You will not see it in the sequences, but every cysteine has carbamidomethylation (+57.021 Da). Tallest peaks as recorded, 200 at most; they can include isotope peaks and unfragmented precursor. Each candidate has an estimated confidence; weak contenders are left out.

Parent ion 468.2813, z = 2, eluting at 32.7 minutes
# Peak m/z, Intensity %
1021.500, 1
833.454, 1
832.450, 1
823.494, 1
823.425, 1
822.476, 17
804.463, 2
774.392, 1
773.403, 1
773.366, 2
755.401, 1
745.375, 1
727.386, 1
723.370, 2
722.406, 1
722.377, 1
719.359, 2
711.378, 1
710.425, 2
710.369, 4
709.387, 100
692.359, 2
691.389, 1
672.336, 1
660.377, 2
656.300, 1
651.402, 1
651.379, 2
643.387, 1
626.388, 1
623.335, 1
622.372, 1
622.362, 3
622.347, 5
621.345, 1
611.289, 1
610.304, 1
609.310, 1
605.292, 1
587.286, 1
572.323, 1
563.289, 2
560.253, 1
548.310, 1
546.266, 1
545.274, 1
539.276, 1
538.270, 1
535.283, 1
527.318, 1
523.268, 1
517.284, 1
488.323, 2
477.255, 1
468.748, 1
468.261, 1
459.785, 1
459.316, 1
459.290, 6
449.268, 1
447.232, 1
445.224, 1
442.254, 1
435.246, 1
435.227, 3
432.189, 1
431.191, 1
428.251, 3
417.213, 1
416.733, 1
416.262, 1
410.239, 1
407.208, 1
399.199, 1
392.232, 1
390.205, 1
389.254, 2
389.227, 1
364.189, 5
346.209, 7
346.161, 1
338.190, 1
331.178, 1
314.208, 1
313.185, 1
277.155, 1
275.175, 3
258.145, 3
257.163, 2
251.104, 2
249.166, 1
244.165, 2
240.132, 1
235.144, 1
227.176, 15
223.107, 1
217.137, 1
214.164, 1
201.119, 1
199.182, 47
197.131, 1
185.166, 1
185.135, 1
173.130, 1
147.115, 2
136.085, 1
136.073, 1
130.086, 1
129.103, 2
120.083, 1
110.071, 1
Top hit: LLSYLAQK
Confidence: near certain
Monoisotopic mass: 934.5488 Da
Precursor error: -0.8 ppm
Matched intensity: 73%
Backbone bonds with an ion: 7 of 7
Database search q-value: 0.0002
Residues the ladder does not order: none
Labelled peaks: 709.39 is y6; 199.18 is a2; 822.48 is y7; 227.18 is b2; 346.21 is y3; 459.29 is y4; 364.19 is int. LSY; 622.36 is y5; 435.23 is int. SYLA; 258.15 is y2-NH3; 275.18 is y2; 804.46 is y7-H2O; 251.10 is int. SY; 692.36 is y6-NH3; 147.12 is y1; 129.10 is y1-H2O; 257.16 is y2-H2O; 136.07 is immonium Y; 691.39 is y6-H2O; 130.09 is y1-NH3; 223.11 is int. SY-CO; 277.16 is int. YL; 314.21 is b3; 643.39 is b6-H2O

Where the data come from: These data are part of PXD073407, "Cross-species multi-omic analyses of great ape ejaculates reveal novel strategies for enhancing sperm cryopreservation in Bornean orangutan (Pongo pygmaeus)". Organisms in this study: Pan troglodytes and Pongo pygmaeus. Experimental condition: material: sperm cells. Peptides were produced with trypsin as the protease. Source instrument: Orbitrap Fusion.